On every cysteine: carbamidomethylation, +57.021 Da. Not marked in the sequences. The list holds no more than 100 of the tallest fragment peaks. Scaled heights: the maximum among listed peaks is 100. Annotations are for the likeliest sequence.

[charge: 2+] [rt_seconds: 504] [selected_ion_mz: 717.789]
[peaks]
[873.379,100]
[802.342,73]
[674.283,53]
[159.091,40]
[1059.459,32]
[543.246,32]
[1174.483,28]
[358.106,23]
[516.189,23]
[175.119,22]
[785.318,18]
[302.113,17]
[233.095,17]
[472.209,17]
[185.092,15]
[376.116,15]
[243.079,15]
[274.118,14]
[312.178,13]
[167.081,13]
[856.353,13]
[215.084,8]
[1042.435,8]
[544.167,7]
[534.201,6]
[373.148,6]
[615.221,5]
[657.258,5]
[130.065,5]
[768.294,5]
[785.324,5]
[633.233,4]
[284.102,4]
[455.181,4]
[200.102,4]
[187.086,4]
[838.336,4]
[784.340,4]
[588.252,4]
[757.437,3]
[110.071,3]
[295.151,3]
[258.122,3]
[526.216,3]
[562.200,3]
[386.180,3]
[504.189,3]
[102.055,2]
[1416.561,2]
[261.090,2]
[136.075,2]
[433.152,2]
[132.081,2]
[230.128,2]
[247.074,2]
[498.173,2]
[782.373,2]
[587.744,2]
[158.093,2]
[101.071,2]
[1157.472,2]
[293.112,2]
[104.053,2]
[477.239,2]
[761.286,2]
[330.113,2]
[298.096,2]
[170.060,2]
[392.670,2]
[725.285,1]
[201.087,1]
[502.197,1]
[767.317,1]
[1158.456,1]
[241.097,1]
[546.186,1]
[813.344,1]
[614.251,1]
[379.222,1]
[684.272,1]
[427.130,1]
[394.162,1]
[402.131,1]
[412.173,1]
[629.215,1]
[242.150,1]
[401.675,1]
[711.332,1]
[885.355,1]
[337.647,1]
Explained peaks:
y1 175.12
y2 312.18
y3 472.21
y4 543.25
y5 674.28
y5++ 337.65
y6 802.34
y6++ 401.68
y7 873.38
y8 1059.46
y9 1174.48
y9++ 587.74
b2 261.09
b3 376.12
b4 562.20
b5 633.23
b6 761.29
y1-NH3 158.09
y2-NH3 295.15
y3-NH3 455.18
y4-NH3 526.22
y5-NH3 657.26
y6-NH3 785.32
y7-NH3 856.35
y8-NH3 1042.44
y9-NH3 1157.47
b2-H2O 243.08
b3-H2O 358.11
b5-H2O 615.22
a1 102.06
a2 233.10
a4 534.20
internal-AQ 200.10
internal-WA-CO 230.13
internal-MD 247.07
internal-WA 258.12
internal-DW-CO 274.12
internal-CH 298.10
internal-DW 302.11
internal-DWA 373.15
internal-WAQ 386.18
internal-MDW 433.15
internal-MDWA 504.19
immonium Q 101.07
immonium M 104.05
immonium H 110.07
immonium W 159.09
Match: EMDWAQMACHR [0.99]
Backbone bonds with an ion: 9 of 10 | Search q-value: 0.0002 | Precursor neutral mass: 1433.563 Da

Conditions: Peptides were produced with trypsin as the protease. Tandem mass spectra were obtained on Orbitrap Fusion Lumos.